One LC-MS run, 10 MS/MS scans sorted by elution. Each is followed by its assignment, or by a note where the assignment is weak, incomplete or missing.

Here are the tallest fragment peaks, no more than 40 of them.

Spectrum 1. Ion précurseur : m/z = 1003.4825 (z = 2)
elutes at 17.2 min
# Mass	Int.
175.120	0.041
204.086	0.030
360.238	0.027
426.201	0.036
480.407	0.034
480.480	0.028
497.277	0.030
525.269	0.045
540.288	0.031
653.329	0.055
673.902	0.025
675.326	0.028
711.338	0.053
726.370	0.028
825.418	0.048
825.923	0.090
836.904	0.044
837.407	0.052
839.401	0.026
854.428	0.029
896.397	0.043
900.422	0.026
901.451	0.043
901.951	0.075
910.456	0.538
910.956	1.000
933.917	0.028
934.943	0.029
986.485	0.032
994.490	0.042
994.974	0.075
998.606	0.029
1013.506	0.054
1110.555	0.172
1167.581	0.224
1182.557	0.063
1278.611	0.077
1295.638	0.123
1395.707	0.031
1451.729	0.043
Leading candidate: GEP(+15.99)GPTGVQGPP(+15.99)GPAGEEGKR [35%]
Peak labels:
y1	175.120
y3	360.238
y10	1013.506
y11	1110.555
y12	1167.581
y13	1295.638
y15	1451.729
y15++	726.370
y17++	825.418
y19++	910.456
b8	711.338
b9	839.401
y13-NH3	1278.611
y19-H2O++	901.451
y19-NH3++	901.951
precursor-H2O++	994.490
precursor-NH3++	994.974
int(P(+15.99)GPTG)	426.201
int(P(+15.99)GPTGV)	525.269
y17++ 13C	825.923
y19++ 13C	910.956

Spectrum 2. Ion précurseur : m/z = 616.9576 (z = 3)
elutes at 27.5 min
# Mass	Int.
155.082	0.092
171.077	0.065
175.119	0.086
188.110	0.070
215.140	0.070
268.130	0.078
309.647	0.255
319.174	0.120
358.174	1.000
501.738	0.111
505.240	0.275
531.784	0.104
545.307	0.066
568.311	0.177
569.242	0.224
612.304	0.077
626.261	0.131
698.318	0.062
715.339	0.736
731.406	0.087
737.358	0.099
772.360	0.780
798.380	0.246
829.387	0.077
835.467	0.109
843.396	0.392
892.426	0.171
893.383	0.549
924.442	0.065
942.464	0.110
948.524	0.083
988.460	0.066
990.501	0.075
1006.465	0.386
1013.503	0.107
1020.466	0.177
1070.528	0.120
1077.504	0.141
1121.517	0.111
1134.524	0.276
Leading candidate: GPP(+15.99)GPM(+15.99)GPP(+15.99)GLAGPP(+15.99)GESGR [35%] or GPP(+15.99)GP(+15.99)MGPP(+15.99)GLAGPP(+15.99)GESGR [20%] or GP(+15.99)P(+15.99)GPMGPP(+15.99)GLAGPP(+15.99)GESGR [5%]
These differ only in where the modification sits.
Peak labels under the best match:
y1	175.119
y3	319.174
y5	505.240
y6++	309.647
y7	715.339
y7++	358.174
y8	772.360
y9	843.396
y11	1013.503
y13++	612.304
b2	155.082
b3	268.130
b6	569.242
b7	626.261
b10	893.383
b11	1006.465
b12	1077.504
b13	1134.524
y7-NH3	698.318
b10-CH4SO	829.387
b11-CH4SO	942.464
b11-H2O	988.460
b13-CH4SO	1070.528
int(P(+15.99)G)	171.077

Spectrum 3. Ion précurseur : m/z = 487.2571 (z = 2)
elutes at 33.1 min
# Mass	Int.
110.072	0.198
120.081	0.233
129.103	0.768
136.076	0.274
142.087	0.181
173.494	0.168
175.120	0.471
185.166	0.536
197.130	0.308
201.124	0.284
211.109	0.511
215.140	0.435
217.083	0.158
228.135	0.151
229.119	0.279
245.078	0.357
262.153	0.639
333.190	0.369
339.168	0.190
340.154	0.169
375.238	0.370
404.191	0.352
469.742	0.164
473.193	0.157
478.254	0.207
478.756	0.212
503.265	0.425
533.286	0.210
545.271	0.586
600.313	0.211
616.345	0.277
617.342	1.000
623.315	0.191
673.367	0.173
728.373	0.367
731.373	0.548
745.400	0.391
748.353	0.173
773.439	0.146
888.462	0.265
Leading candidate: (+27.99)-LSQNQISR [80%]
Peak labels:
y1	175.120
y2	262.153
y3	375.238
y5	617.342
y6	745.400
b1	142.087
b2	229.119
y5-NH3	600.313
y6-NH3	728.373
b2-H2O	211.109
b3-H2O	339.168
b3-NH3	340.154
a2	201.124
precursor-H2O++	478.254
precursor-H2O++ 13C	478.756

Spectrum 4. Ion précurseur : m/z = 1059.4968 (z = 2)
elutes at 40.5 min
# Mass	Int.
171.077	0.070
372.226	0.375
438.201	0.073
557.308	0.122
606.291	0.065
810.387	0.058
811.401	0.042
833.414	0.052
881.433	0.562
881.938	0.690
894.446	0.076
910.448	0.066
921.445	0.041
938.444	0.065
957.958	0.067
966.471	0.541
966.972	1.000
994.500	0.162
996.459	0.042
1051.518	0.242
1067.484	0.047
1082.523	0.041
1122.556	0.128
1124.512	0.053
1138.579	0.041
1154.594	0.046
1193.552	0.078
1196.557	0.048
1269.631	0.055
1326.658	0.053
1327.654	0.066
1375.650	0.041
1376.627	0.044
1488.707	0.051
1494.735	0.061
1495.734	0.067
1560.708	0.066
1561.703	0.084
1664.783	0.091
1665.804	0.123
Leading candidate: GEP(+15.99)GPP(+15.99)GPAGFAGPPGADGQPGAK [35%]
Peak labels:
y4	372.226
y6	557.308
y11	994.500
y12	1051.518
y13	1122.556
y14	1269.631
y15	1326.658
y17	1494.735
y19	1664.783
y20++	881.433
y22++	966.471
b11	996.459
b12	1067.484
b13	1124.512
b16	1375.650
b18	1561.703
y22-NH3++	957.958
int(P(+15.99)G)	171.077
int(P(+15.99)GPP(+15.99)G)	438.201
y20++ 13C	881.938
y22++ 13C	966.972
y15 13C	1327.654
y17 13C	1495.734

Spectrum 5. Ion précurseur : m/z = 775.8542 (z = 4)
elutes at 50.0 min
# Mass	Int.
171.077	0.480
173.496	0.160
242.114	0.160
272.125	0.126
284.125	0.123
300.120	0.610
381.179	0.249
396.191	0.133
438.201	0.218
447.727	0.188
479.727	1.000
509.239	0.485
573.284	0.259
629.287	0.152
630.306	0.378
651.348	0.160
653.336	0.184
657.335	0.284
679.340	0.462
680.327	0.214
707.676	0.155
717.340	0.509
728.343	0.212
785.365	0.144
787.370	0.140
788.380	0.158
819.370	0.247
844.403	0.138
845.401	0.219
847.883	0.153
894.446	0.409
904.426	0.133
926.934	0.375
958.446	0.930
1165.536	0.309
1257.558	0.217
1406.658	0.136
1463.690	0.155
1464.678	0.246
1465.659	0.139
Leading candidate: GLP(+15.99)GPP(+15.99)GAP(+15.99)GPQGFQGPPGEP(+15.99)GEP(+15.99)GASGP(+15.99)MGPR [30%]
Peak labels:
y5	573.284
y6	630.306
y7	717.340
y8	788.380
y9	845.401
y10	958.446
y10++	479.727
y13	1257.558
y13++	629.287
y17++	819.370
y18++	847.883
y31++	1465.659
b8	679.340
b15	1406.658
b16	1463.690
a8	651.348
int(P(+15.99)G)	171.077
int(P(+15.99)GA)	242.114
int(PGE)	284.125
int(GEP(+15.99))	300.120
int(P(+15.99)GPP(+15.99))	381.179
int(P(+15.99)GPQ)	396.191
int(P(+15.99)GPP(+15.99)G)	438.201
int(P(+15.99)GPP(+15.99)GA)	509.239

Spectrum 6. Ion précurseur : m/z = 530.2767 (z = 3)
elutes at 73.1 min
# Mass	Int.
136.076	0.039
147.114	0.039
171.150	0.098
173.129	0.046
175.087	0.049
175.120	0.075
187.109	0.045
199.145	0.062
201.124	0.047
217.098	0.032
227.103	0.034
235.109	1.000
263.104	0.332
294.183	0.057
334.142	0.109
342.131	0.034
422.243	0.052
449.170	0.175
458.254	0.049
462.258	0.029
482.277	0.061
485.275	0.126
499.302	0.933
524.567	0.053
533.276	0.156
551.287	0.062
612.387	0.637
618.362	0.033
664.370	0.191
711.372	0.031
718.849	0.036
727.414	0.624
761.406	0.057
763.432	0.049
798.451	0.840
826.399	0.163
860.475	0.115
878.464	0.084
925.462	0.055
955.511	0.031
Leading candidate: LKGADPEDVIT(+27.99)GAFK [90%]
Error: -3.9 ppm | Intensity explained: 16% | Order not shown by the fragments: L1-D5, P6-E7, G12-A13
Peak labels:
y1	147.114
y2	294.183
y4	422.243
y5	551.287
y6	664.370
y7	763.432
y8	878.464
b5	485.275
b7	711.372
b8	826.399
b9	925.462
y5-H2O	533.276

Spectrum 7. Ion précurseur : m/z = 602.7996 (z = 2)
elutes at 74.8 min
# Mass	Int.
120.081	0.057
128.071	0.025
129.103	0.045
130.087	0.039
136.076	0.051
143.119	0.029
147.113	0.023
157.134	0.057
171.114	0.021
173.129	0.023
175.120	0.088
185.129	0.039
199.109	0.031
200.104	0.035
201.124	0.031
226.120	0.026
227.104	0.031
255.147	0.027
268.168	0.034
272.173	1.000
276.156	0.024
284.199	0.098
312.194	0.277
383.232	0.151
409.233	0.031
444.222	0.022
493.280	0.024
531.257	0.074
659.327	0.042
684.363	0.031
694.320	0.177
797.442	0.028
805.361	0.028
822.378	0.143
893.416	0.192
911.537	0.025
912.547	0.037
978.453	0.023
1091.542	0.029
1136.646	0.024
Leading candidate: (+27.99)-IGLAQYSGDPR [85%]
Error: -3.1 ppm | Intensity explained: 79% | Order not shown by the fragments: I1-G2, G8-D9
Peak labels:
y1	175.120
y2	272.173
y4	444.222
y5	531.257
y6	694.320
y7	822.378
y8	893.416
b2	199.109
b3	312.194
b4	383.232
y2-NH3	255.147
b5-H2O	493.280
a2	171.114
a3	284.199
int(LA-CO)	157.134
int(LA)	185.129
int(AQ)	200.104
Imm-Y	136.076

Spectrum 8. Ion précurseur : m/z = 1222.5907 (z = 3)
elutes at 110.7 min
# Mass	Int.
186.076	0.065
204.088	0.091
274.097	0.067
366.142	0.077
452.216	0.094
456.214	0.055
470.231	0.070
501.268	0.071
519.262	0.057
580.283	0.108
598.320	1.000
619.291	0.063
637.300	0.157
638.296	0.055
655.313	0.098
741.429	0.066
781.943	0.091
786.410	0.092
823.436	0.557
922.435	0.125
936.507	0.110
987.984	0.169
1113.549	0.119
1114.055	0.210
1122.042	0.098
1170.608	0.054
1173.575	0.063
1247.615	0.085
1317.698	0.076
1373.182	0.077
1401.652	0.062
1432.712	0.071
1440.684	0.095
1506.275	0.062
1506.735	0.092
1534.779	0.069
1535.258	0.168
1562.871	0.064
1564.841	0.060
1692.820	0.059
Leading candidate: TGDAGPVGPP(+15.99)GPPGPP(+15.99)GPPGPPSGGFDFSFLPQPPQEK [25%] or TGDAGPVGPP(+15.99)GPP(+15.99)GPPGPPGPPSGGFDFSFLPQPPQEK [10%]
These differ only in where the modification sits.
Peak labels under the best match:
y4	501.268
y5	598.320
y7	823.436
y8	936.507
y10	1170.608
y11	1317.698
y12	1432.712
y18++	987.984
y21++	1113.549
b8	655.313
b11	922.435
b14	1173.575
b17	1440.684
b7-H2O	580.283
b8-H2O	637.300
int(PPQE)	452.216
int(PP(+15.99)GPPG)	519.262
y21++ 13C	1114.055

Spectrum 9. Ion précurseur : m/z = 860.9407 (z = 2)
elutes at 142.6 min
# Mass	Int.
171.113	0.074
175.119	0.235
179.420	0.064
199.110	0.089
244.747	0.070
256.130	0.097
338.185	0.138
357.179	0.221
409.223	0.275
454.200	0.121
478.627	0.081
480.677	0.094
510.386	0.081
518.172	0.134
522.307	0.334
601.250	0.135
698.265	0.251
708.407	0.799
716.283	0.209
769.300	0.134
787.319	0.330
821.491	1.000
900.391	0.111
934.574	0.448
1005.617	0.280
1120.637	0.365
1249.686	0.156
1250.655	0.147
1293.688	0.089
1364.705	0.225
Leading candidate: (+27.99)-GLGTDEDAIISVLAYR [90%]
Error: -0.6 ppm | Intensity explained: 89% | Order not shown by the fragments: G1-L2, S11-V12
Peak labels:
y1	175.119
y2	338.185
y3	409.223
y4	522.307
y6	708.407
y7	821.491
y8	934.574
y9	1005.617
y10	1120.637
y11	1249.686
y12	1364.705
b2	199.110
b3	256.130
b4	357.179
b6	601.250
b7	716.283
b8	787.319
b9	900.391
b5-H2O	454.200
b7-H2O	698.265
b8-H2O	769.300
a2	171.113

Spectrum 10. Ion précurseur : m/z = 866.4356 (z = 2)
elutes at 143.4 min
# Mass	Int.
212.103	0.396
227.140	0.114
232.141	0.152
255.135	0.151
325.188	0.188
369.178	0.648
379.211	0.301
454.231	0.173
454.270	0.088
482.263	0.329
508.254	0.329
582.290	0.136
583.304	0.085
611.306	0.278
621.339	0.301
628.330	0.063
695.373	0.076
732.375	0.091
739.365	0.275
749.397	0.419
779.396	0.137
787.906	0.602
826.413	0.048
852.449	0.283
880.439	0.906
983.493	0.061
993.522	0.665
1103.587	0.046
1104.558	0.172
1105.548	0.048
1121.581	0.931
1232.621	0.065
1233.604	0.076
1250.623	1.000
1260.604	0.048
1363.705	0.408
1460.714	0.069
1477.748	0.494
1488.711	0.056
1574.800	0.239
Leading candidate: no reliable match

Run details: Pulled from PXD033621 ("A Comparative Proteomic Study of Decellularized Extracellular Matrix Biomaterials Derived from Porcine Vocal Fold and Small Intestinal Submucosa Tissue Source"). organism=Sus scrofa. Vocal fold dECM made by NaCl lysis, nuclease and isopropanol washes, then cryomilling. Lysates run as a single stacking gel band, reduced with DTT, alkylated with iodoacetic acid, trypsin digested. Nano-LC C18 3 h gradient, Orbitrap Fusion, HCD top speed. Experimental condition: material: vocal fold; treatment: decellularized. The digestion used trypsin. Data were collected on Orbitrap Fusion.